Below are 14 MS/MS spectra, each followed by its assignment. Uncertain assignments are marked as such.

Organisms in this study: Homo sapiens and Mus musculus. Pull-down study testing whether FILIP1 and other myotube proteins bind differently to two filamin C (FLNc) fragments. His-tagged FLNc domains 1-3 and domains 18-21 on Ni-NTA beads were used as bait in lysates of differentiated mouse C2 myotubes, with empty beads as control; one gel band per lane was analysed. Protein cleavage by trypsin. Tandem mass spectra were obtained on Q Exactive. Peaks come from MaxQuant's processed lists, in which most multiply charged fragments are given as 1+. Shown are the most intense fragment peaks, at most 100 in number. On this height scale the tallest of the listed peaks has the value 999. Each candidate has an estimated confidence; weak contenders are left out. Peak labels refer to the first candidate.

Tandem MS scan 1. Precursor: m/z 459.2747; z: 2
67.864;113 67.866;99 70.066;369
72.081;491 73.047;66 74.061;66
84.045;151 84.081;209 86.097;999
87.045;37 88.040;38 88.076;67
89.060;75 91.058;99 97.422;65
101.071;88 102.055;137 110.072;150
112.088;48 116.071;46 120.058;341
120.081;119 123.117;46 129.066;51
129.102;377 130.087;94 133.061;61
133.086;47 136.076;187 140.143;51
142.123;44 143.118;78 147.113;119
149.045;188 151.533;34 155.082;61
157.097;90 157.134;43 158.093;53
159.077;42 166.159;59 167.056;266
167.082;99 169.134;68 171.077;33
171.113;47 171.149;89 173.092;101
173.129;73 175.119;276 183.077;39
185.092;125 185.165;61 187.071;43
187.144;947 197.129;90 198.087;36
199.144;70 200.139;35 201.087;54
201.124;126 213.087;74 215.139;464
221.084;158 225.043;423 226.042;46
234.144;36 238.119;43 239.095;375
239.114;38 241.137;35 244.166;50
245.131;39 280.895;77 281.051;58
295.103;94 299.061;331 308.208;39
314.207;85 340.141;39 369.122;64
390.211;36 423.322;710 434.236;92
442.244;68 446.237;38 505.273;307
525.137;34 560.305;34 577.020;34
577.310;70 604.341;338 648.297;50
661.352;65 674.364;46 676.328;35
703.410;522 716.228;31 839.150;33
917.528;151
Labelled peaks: 72.081 imm(V); 74.061 a1+; 86.097 imm(L/I); 112.088 imm(R-NH3); 158.093 y1-NH3+; 175.119 y1+; 187.144 a2+; 197.129 b2-H2O+; 215.139 b2+; 314.207 b3+; 434.236 y4+; 505.273 y5+; 604.341 y6+; 703.410 y7+
Suggested sequence: TIVVAASTR
Certainty: 99%
Monoisotopic mass: 916.5342 Da | Error: +0.7 ppm | Order not shown by the fragments: T1-I2, A6-T8

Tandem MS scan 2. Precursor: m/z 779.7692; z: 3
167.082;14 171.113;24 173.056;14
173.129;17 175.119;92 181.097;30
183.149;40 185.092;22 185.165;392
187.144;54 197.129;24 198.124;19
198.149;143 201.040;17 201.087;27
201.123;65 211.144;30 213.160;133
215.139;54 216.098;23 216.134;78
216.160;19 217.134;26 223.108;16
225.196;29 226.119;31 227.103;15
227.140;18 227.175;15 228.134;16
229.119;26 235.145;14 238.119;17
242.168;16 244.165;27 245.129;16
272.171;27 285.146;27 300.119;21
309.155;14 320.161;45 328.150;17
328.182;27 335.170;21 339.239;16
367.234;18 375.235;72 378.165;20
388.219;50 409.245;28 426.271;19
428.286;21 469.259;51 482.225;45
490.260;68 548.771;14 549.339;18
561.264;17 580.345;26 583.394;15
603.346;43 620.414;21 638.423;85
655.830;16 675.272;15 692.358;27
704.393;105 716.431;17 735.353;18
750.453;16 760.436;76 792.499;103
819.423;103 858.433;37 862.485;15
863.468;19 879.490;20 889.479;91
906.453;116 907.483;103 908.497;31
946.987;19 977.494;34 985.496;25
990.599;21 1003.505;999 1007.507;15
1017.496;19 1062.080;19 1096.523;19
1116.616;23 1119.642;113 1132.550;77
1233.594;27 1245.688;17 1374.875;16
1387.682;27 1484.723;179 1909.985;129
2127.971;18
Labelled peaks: 167.082 int. PS-H2O; 173.129 int. IS-CO; 175.119 y1+; 183.149 int. PL-CO; 185.092 int. PS; 185.165 int. VI-CO; 187.144 int. TL-CO; 197.129 int. TL-H2O; 198.124 int. SK-H2O; 201.123 int. IS; 211.144 int. PL; 213.160 int. VI; 215.139 int. TL; 216.134 int. SK; 227.103 int. EP; 229.119 int. LD; 300.119 int. PSD; 328.150 int. PTE; 339.239 int. KPL; 375.235 y3+; 426.271 int. ISKP; 428.286 int. VISK; 482.225 int. PGPTE; 490.260 y4+; 603.346 y5+; 704.393 y6+; 819.423 y7+; 906.453 y8+; 946.987 y18-NH3++; 985.496 y9-H2O+; 1003.505 y9+; 1132.550 y10+; 1233.594 y11+; 1387.682 y13+; 1484.723 y14+; 1909.985 y18+
Suggested sequence: GRVISKPLPGPTEPSDTLDSIR at M+2
Certainty: 90%
Monoisotopic mass: 2334.2543 Da | Source protein: Smoothelin (Smtn, Q921U8) | Order not shown by the fragments: G1-I4, S5-L8, G10-P11, S20-I21

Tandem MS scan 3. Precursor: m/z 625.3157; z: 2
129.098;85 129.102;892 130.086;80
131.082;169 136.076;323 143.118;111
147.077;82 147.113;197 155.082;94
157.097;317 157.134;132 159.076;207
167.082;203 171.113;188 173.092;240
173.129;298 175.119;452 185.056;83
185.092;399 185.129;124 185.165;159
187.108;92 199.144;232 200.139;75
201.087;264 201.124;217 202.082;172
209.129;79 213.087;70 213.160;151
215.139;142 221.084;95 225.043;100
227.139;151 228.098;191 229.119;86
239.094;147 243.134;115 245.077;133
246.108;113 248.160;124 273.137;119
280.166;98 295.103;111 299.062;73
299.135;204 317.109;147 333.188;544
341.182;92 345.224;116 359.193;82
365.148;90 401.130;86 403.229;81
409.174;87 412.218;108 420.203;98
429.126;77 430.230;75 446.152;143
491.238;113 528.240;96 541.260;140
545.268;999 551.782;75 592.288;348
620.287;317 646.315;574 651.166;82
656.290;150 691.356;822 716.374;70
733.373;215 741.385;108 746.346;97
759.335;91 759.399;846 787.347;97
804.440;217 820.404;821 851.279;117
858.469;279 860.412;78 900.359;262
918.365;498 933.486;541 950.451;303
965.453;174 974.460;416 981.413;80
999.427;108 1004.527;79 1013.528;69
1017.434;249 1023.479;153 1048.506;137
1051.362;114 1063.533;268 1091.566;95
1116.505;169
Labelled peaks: 129.102 y1-H2O+; 130.086 y1-NH3+; 131.082 a2+; 147.113 y1+; 159.076 b2+; 228.098 b3-H2O+; 246.108 b3+; 299.135 b4-H2O+; 412.218 b5-H2O+; 430.230 b5+; 620.287 y6+; 733.373 y7+; 820.404 y8+; 933.486 y9+; 1004.527 y10+; 1091.566 y11+
Suggested sequence: SASALSISGGE[+14.0157]EK
Certainty: 45%
Alternatives: SASALSISGGEE[+14.0157]K [45%]

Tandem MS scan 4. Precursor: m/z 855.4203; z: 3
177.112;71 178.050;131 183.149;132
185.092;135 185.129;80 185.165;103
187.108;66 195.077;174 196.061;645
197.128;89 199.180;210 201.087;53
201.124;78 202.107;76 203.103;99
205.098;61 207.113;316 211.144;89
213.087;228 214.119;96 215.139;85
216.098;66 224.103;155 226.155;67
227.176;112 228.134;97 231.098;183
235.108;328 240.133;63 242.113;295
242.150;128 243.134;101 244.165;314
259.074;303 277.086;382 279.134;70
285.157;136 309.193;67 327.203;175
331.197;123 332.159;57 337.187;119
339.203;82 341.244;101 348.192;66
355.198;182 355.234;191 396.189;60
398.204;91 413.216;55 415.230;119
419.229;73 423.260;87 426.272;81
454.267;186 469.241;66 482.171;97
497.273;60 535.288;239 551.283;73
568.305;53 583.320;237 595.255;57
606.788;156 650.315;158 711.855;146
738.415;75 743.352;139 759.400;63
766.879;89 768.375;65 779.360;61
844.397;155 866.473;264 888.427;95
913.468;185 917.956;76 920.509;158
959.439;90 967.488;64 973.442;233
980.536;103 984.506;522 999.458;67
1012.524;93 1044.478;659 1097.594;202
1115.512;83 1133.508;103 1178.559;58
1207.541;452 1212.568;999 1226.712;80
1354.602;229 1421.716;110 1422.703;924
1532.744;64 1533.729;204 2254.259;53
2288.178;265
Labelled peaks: 213.087 b2-CH4SO+; 224.103 int. PGS-H2O; 226.155 y2-H2O+; 242.113 int. PGS; 244.165 y2+; 259.074 b2-H2O+; 277.086 b2+; 285.157 int. NGL; 327.203 int. LVN; 331.197 y3+; 332.159 int. FSP; 339.203 int. LQP; 355.198 int. PGSL; 413.216 int. NGLQ; 454.267 int. PGSLV; 535.288 y5+; 606.788 y11++; 650.315 y6+; 711.855 y13++; 766.879 y14-H2O++; 779.360 y7+; 844.397 b8+; 917.956 y17++; 967.488 y18++; 1044.478 y9+; 1115.512 y10+; 1212.568 y11+; 1422.703 y13+; 1532.744 y14-H2O+; 1533.729 y14-NH3+; 2288.178 y22+
Suggested sequence: EM[+15.9949]PGSLVNGLQPLPAHQEN[+0.9840]GFSPK
Certainty: 98%
Monoisotopic mass: 2563.2377 Da | Error: +0.5 ppm | Source protein: MAP7 domain-containing protein 1 (Map7d1, A2AJI0) | Order not shown by the fragments: E1-M2, P3-L6, G9-Q11, P12-L13, H16-Q17, G20-F21, P23-K24

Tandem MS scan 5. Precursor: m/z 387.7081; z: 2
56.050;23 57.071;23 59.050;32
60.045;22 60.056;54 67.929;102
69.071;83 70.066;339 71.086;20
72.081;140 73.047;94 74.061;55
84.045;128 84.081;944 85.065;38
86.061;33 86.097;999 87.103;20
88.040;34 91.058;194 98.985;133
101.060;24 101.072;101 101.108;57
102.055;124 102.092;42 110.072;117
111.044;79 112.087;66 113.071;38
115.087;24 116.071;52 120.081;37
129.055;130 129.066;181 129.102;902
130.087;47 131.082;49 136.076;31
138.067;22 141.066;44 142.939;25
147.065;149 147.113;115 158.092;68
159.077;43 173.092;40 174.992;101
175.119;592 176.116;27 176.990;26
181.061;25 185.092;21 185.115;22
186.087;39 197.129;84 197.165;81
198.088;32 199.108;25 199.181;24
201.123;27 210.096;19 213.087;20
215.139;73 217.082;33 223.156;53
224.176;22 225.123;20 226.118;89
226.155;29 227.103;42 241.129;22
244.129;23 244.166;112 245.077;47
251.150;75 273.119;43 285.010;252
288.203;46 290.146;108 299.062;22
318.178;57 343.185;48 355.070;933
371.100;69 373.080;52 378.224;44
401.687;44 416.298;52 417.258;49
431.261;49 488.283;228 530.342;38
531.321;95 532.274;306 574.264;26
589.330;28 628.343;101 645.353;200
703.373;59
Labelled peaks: 74.061 imm(T); 86.097 imm(L/I); 101.072 a2+; 112.087 imm(R-NH3); 129.066 b2+; 158.092 a3+; 175.119 y1+; 186.087 b3+; 273.119 int. GGTG; 318.178 y2+; 343.185 y7-H2O++; 431.261 y3+; 488.283 y4+; 589.330 y5+; 628.343 y6-H2O+; 703.373 y7+
Suggested sequence: AGGTGLE[+14.0157]R
Certainty: 90%
Monoisotopic mass: 773.4032 Da | Error: -2.0 ppm | Order not shown by the fragments: none

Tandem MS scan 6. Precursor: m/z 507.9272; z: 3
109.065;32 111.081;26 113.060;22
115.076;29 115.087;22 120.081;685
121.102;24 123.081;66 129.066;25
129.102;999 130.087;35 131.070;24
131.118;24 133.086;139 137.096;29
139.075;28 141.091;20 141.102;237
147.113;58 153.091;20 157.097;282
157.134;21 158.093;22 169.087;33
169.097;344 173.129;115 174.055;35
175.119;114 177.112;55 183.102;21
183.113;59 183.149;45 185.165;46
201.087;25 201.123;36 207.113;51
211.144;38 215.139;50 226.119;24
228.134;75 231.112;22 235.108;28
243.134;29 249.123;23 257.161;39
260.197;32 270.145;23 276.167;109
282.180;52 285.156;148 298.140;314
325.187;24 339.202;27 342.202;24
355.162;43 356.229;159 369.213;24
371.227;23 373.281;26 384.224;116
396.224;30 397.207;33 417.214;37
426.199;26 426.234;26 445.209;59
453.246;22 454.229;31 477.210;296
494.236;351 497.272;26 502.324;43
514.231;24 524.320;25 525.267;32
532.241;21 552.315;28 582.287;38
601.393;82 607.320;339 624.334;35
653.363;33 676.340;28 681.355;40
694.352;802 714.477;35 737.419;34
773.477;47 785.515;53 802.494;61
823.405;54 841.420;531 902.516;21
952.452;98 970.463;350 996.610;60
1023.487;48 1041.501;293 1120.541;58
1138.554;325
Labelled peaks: 120.081 imm(F); 129.066 int. AG; 129.102 a2+; 141.102 int. PA-CO; 157.097 b2+; 158.093 y1-NH3+; 169.097 int. PA; 173.129 int. SI-CO; 175.119 y1+; 183.113 int. SI-H2O; 201.087 int. AE; 201.123 int. SI; 207.113 int. FS-CO; 228.134 b3+; 235.108 int. FS; 257.161 a4+; 276.167 y2+; 285.156 b4+; 298.140 int. PAE; 325.187 int. AGVP; 356.229 a5+; 384.224 b5+; 397.207 int. VPAE; 445.209 int. PAEF; 477.210 y3-NH3+; 494.236 y3+; 524.320 a7+; 532.241 int. PAEFS; 552.315 b7+; 607.320 y4+; 653.363 a8+; 676.340 y5-H2O+; 681.355 b8+; 694.352 y5+; 823.405 y6-H2O+; 841.420 y6+; 952.452 y7-H2O+; 970.463 y7+; 1023.487 y8-H2O+; 1041.501 y8+; 1120.541 y9-H2O+; 1138.554 y9+
Suggested sequence: GVAGVPAEFSIW[+31.9898]TR
Certainty: 90%
Monoisotopic mass: 1520.7623 Da | Error: -1.7 ppm | Order not shown by the fragments: G1-V2

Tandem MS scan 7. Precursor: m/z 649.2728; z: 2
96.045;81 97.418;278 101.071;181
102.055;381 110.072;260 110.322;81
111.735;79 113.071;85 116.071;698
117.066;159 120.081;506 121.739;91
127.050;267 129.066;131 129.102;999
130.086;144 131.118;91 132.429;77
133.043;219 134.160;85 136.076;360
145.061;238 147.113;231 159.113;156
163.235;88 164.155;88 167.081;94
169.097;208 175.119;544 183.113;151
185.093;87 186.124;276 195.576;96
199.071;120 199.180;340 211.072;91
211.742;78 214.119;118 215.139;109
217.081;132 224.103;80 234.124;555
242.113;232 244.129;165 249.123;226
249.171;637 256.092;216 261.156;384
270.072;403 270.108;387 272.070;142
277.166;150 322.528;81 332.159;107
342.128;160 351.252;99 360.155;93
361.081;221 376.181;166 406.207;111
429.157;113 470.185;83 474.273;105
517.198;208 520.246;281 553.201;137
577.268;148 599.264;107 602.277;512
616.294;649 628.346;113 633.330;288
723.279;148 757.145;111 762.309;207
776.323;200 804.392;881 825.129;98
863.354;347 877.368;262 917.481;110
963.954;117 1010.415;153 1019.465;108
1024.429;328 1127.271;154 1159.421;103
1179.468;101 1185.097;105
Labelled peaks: 102.055 imm(E); 117.066 a2+; 120.081 imm(F); 127.050 b2-H2O+; 129.102 y1-H2O+; 130.086 y1-NH3+; 133.043 imm(C(cam)); 145.061 b2+; 147.113 y1+; 244.129 y2-NH3+; 256.092 b3-H2O+; 261.156 y2+; 376.181 y3+; 470.185 int. PE[+14.0157]DN; 599.264 y5-NH3+; 616.294 y5+; 776.323 y6+; 877.368 y7+; 1024.429 y8+
Suggested sequence: GSEFTC[+57.0215]PE[+14.0157]DNK
Certainty: 50%
Alternatives: GSE[+14.0157]FTC[+57.0215]PEDNK [40%]
Source protein: Filamin-A-interacting protein 1 (Filip1, Q9CS72)

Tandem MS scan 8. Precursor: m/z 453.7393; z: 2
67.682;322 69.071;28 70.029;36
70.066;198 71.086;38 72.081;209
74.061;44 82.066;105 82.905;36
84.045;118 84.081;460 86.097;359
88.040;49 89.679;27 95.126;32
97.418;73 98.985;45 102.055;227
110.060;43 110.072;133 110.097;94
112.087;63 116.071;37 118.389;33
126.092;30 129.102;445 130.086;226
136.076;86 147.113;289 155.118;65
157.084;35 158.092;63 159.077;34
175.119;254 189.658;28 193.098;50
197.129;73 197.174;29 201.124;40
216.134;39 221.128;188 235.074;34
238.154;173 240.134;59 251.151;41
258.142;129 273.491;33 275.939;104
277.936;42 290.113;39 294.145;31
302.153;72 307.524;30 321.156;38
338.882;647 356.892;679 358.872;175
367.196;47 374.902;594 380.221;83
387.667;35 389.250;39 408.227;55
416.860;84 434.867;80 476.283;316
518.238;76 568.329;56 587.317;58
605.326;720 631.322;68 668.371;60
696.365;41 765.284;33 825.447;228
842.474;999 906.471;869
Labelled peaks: 74.061 imm(T); 84.045 imm(E-H2O); 84.081 imm(K-NH3); 86.097 imm(L/I); 102.055 imm(E); 112.087 imm(R-NH3); 158.092 y1-NH3+; 175.119 y1+; 302.153 b2+; 389.250 y3+; 476.283 y4+; 587.317 y5-H2O+; 605.326 y5+; 906.471 precursor+
Suggested sequence: [+42.0106]-MKESITR
Certainty: 65%
Alternatives: MK[+42.0106]ESITR [5%]

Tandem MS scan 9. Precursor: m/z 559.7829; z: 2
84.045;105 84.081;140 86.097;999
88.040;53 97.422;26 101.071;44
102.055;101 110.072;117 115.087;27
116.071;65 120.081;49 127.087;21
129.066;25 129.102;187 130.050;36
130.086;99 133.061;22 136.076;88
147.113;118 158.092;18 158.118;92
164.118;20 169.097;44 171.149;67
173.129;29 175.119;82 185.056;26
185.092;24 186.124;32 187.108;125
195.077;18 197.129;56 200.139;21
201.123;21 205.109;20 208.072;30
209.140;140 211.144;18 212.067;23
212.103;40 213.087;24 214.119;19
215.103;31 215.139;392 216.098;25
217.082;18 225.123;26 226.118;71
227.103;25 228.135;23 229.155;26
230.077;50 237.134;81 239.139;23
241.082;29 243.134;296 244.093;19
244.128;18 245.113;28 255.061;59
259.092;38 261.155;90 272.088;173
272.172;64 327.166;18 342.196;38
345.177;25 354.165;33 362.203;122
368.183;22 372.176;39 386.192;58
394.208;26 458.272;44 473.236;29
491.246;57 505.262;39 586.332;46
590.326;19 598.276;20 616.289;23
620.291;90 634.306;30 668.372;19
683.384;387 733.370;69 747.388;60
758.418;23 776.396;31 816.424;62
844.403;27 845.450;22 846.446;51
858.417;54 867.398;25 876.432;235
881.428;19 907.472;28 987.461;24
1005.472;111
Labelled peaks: 84.045 imm(E-H2O); 84.081 imm(K-NH3); 86.097 imm(L/I); 102.055 imm(E); 129.102 y1-H2O+; 130.086 y1-NH3+; 147.113 y1+; 215.139 a2+; 216.098 int. TN; 225.123 b2-H2O+; 241.082 int. EE-H2O; 243.134 b2+; 244.128 y2-NH3+; 259.092 int. EE; 261.155 y2+; 345.177 y3-NH3+; 354.165 b3-H2O+; 362.203 y3+; 368.183 int. ELE[+14.0157]-H2O; 372.176 b3+; 386.192 int. ELE[+14.0157]; 473.236 y4-H2O+; 491.246 y4+; 616.289 y5-H2O+; 634.306 y5+; 747.388 y6+; 858.417 b7+; 876.432 y7+; 987.461 y8-H2O+; 1005.472 y8+
Suggested sequence: IEELE[+14.0157]ETNK
Certainty: 60%
Alternatives: IEE[+14.0157]LEETNK [25%]

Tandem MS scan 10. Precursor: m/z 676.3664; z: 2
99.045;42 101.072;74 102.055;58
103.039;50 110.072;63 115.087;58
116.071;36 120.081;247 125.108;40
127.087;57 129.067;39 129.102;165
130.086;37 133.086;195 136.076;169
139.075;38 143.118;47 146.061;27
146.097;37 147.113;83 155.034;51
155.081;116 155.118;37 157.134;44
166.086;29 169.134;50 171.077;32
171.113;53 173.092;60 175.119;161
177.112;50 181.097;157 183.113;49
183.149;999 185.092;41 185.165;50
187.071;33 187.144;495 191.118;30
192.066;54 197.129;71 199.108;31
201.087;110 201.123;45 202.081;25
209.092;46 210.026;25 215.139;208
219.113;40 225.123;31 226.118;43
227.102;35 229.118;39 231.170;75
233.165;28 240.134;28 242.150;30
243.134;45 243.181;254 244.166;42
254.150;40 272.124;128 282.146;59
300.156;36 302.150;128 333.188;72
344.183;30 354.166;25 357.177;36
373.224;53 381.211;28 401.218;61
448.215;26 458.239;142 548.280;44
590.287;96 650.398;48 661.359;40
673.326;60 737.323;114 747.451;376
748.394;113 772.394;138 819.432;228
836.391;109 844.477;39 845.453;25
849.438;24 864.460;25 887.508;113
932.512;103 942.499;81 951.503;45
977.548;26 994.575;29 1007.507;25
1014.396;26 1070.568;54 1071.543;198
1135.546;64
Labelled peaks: 120.081 imm(F); 127.087 a2+; 155.081 b2+; 175.119 y1+; 302.150 b3+; 373.224 a4+; 401.218 b4+; 458.239 b5+; 650.398 y6+; 747.451 y7+; 887.508 y9-CH4SO+; 951.503 y9+
Suggested sequence: [+26.0157]-AGFVGM[+15.9949]PPPALPR
Certainty: 85%
Monoisotopic mass: 1350.7118 Da | Error: +4.7 ppm | Source protein: Rho guanine nucleotide exchange factor 2 (Arhgef2, Q60875) | Order not shown by the fragments: A1-G2, P8-P12

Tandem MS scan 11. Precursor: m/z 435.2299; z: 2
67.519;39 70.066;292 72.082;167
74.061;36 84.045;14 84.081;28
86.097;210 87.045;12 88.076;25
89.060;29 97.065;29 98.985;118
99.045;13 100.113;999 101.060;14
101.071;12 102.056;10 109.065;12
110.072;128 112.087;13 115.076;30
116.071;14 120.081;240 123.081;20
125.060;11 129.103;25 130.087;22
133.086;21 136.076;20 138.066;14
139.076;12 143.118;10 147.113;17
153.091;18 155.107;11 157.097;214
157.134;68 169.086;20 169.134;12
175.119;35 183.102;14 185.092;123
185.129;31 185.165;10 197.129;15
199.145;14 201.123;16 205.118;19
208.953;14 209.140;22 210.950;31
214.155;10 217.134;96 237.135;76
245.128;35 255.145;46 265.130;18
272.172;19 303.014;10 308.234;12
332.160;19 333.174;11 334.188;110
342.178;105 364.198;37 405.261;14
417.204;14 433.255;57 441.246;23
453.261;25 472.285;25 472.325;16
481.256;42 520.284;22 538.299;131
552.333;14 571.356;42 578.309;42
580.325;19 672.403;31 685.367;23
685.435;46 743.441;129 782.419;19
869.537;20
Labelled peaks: 70.066 imm(P); 72.082 imm(V); 110.072 imm(H); 120.081 imm(F); 157.097 a2+; 185.092 b2+; 205.118 y2+; 332.160 b3+; 333.174 b6++; 334.188 int. PVH; 342.178 y3+; 433.255 int. PVHV; 441.246 y4+; 481.256 int. FPVH; 520.284 y5-H2O+; 538.299 y5+; 578.309 int. PFPVH; 685.367 y6+; 782.419 y7+
Suggested sequence: SPFPVHVS
Certainty: 90%
Monoisotopic mass: 868.4443 Da | Error: +1.1 ppm | Source protein: Filamin-C (FLNC, Q14315) | Order not shown by the fragments: V7-S8

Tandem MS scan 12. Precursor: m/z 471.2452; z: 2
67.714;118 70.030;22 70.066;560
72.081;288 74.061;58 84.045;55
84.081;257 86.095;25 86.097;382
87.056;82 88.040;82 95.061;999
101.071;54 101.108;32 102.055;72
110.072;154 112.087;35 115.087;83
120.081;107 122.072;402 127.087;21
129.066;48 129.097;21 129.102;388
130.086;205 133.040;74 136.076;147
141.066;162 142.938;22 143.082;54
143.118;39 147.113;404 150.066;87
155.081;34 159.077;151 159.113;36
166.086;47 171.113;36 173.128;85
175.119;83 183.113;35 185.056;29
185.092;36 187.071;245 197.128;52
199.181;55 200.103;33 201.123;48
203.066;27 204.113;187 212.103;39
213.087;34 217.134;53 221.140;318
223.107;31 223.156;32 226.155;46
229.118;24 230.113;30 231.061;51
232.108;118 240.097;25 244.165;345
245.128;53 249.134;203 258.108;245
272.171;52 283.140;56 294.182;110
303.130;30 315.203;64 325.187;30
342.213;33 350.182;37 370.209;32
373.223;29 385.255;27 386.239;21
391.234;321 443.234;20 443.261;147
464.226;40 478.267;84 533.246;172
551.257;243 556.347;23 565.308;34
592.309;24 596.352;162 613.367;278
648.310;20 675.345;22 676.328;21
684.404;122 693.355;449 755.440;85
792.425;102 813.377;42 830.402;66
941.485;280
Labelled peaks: nothing assigned
Suggested sequence: no reliable match

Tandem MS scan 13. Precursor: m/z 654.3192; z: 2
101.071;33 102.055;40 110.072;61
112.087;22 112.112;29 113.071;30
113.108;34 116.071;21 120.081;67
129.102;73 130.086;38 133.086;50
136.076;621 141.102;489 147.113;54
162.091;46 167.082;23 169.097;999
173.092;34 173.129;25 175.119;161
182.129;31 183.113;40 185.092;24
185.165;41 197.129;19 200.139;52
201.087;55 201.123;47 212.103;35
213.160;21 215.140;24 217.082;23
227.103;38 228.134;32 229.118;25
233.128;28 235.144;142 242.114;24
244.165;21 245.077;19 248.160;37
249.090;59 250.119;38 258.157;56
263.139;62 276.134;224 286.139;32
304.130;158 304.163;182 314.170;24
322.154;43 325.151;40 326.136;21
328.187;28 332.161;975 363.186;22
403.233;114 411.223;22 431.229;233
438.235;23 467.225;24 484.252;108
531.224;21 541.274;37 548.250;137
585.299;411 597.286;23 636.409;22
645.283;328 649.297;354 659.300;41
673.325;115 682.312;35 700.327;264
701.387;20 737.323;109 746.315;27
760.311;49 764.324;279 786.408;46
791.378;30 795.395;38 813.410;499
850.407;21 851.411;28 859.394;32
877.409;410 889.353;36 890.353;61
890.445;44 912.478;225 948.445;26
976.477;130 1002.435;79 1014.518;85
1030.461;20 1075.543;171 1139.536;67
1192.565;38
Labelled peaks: 102.055 imm(E); 112.087 imm(R-NH3); 136.076 imm(Y); 141.102 a2+; 169.097 b2+; 175.119 y1+; 185.165 int. VL-CO; 201.123 int. LD-CO; 213.160 int. VL; 217.082 int. DT; 227.103 int. PE; 229.118 int. LD; 235.144 int. YV-CO; 258.157 y2-CH4SO+; 263.139 int. YV; 304.163 a3+; 322.154 y2+; 325.151 y5++; 328.187 int. VLD; 332.161 b3+; 403.233 a4+; 431.229 b4+; 484.252 y4-CH4SO+; 531.224 y4-NH3+; 548.250 y4+; 585.299 y5-CH4SO+; 649.297 y5+; 700.327 y6-CH4SO+; 746.315 y6-H2O+; 764.324 y6+; 813.410 y7-CH4SO+; 859.394 y7-H2O+; 877.409 y7+; 912.478 y8-CH4SO+; 976.477 y8+; 1075.543 y9-CH4SO+; 1139.536 y9+; 1192.565 y10-H2O+
Suggested sequence: [+26.0157]-AAYVLDTPEM[+15.9949]R
Certainty: 85%
Monoisotopic mass: 1306.6227 Da | Error: +0.8 ppm | Order not shown by the fragments: A1-A2, P8-E9

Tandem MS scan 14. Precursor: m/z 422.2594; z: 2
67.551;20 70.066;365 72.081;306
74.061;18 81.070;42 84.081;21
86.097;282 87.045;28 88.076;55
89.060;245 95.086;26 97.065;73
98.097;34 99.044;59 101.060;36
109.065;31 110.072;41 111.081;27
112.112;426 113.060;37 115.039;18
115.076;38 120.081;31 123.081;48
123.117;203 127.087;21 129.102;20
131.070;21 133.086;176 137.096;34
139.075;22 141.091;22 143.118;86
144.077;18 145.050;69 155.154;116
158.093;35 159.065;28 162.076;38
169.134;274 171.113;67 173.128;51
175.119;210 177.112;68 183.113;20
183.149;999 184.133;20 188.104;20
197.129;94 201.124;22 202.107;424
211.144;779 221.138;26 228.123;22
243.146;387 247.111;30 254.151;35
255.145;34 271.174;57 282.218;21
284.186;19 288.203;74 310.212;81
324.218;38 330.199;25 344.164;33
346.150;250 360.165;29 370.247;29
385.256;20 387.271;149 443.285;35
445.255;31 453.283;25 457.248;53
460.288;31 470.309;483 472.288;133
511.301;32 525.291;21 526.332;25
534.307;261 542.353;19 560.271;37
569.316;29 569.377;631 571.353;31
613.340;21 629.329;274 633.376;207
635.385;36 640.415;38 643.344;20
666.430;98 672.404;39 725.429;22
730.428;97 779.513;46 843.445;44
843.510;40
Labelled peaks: 72.081 imm(V); 86.097 imm(L/I); 112.112 a1+; 158.093 y1-NH3+; 175.119 y1+; 183.149 a2+; 211.144 b2+; 271.174 y2-NH3+; 282.218 a3+; 288.203 y2+; 310.212 b3+; 370.247 y3-NH3+; 387.271 y3+; 457.248 b4+; 470.309 y4-CH4SO+; 534.307 y4+; 569.377 y5-CH4SO+; 633.376 y5+; 640.415 y6-CH4SO+; 843.510 precursor+
Suggested sequence: [+26.0157]-LAVM[+15.9949]VLR
Certainty: 70%